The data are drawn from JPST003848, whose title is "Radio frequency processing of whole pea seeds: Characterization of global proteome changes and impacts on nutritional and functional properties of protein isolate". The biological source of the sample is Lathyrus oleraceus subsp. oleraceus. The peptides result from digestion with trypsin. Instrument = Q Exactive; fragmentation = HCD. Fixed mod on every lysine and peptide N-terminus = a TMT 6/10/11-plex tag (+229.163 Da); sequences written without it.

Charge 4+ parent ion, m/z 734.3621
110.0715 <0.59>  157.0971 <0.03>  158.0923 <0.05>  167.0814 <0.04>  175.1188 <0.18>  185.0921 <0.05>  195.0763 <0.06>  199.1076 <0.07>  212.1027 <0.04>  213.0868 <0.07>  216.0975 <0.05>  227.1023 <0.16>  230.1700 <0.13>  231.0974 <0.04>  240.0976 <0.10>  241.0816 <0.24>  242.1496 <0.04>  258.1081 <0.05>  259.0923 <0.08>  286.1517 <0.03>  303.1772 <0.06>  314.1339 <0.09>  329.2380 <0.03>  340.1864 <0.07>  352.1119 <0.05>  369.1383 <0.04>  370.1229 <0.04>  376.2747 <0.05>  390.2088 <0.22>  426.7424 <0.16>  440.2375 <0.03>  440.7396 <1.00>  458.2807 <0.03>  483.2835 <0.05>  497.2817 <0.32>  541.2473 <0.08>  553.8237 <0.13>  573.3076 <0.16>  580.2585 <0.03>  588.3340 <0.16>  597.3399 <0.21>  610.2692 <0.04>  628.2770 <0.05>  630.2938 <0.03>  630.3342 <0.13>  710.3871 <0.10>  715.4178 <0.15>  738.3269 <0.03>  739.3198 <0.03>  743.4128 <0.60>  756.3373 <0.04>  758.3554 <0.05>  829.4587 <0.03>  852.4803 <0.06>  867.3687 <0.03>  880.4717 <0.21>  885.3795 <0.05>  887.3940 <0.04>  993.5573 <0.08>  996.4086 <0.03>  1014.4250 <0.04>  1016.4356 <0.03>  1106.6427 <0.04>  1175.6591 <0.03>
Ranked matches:
1) VEDGLHIISPELQEEEEQSH[Oxidation]SQR | leaning
What each peak is: 110.0715 is imm H, 157.0971 is internal-SP-CO, 158.0923 is y1-NH3+, 167.0814 is internal-SP-H2O, 175.1188 is y1+, 185.0921 is internal-SP, 199.1076 is internal-PE-CO, 216.0975 is internal-QS, 227.1023 is internal-PE, 230.1700 is intact tag, 231.0974 is internal-EE-CO, 240.0976 is internal-QE-H2O, 241.0816 is internal-EE-H2O, 242.1496 is internal-LQ, 258.1081 is internal-QE, 259.0923 is internal-EE, 286.1517 is y2-NH3+, 303.1772 is y2+, 314.1339 is internal-SPE, 329.2380 is b1+, 340.1864 is internal-PEL, 390.2088 is y3+, 440.7396 is b6++, 458.2807 is b2+, 497.2817 is b7++, 553.8237 is b8++, 573.3076 is b3+, 588.3340 is b9-H2O++, 597.3399 is b9++, 610.2692 is y15+++, 630.2938 is y5+, 630.3342 is b4+, 710.3871 is b11++, 715.4178 is a5+, 743.4128 is b5+, 758.3554 is y6+, 852.4803 is a6+, 880.4717 is b6+, 887.3940 is y7+, 993.5573 is b7+, 1016.4356 is y8+, 1106.6427 is b8+, 1175.6591 is b9-H2O+